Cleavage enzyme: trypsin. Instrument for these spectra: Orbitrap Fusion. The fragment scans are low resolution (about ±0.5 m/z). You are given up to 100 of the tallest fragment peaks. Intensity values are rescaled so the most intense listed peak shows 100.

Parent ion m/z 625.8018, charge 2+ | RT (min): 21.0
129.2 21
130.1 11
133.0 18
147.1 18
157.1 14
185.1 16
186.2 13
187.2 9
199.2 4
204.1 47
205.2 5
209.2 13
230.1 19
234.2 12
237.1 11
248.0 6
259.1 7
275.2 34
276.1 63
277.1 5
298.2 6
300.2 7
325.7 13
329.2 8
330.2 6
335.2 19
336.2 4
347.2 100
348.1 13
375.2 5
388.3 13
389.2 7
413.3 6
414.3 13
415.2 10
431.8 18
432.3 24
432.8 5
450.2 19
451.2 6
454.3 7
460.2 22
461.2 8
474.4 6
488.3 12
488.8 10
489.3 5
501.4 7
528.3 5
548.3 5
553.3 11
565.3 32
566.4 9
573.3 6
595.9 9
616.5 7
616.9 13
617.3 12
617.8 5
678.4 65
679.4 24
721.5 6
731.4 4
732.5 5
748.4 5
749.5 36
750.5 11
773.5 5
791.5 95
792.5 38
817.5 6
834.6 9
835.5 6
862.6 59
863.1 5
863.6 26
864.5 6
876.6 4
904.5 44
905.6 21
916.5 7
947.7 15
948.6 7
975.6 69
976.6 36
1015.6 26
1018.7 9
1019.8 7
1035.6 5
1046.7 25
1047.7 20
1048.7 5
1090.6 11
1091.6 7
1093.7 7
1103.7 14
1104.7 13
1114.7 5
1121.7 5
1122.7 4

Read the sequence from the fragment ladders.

The uncharged mass of the precursor at m/z 625.8018 (2+) is 1249.589 Da.

y series, read from the C-terminus, beginning at water plus a proton (19.018):
y1 147.1: +128.1 = K/Q
y2 234.2: +87.1 = S
y3 335.2: +101.0 = T
y4 450.2: +115.0 = D
y5 565.3: +115.1 = D
y6 678.4: +113.1 = L/I
y7 791.5: +113.1 = L/I
y8 904.5: +113.0 = L/I
y9 975.6: +71.1 = A
y10 1090.6: +115.0 = D
Spacing between the final y ion and MH+: 160.0 = C(+57.02)

b ions, from the N-terminus, starting at a proton (1.007):
b2 276.1: +275.1 = a gap that fits C(+57.02) + D, or F + K/Q, or K/Q + M(+15.99) (order open)
b3 347.2: +71.1 = A
b4 460.2: +113.0 = L/I
b5 573.3: +113.1 = L/I
b ion 916.5: +343.2 = an unread stretch
From the last b ion to the whole peptide (MH+ - H2O): 316.1 = a gap that fits C(+57.02) + R (order open)

The assignment is C[Carbamidomethyl]DALLLDDTSK, and calculation gives its mass as 1249.586 Da. Caveat: nothing in these steps tells L from I or K from Q.

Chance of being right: 0.99
Marked peaks: 129.2 [y1-H2O], 133.0 [a1], 147.1 [y1], 234.2 [y2], 276.1 [b2], 329.2 [b3-H2O], 335.2 [y3], 347.2 [b3], 432.3 [a4 or y4-H2O], 450.2 [y4], 451.2 [y4 isotope], 460.2 [b4], 461.2 [b4 isotope], 488.3 [y9++], 548.3 [y5-NH3], 565.3 [y5], 566.4 [y5 isotope], 573.3 [b5], 616.9 [prec-H2O++], 678.4 [y6], 679.4 [y6 isotope], 791.5 [y7], 792.5 [y7 isotope], 904.5 [y8], 905.6 [y8 isotope], 916.5 [b8], 975.6 [y9], 976.6 [y9 isotope], 1090.6 [y10], 1091.6 [y10 isotope]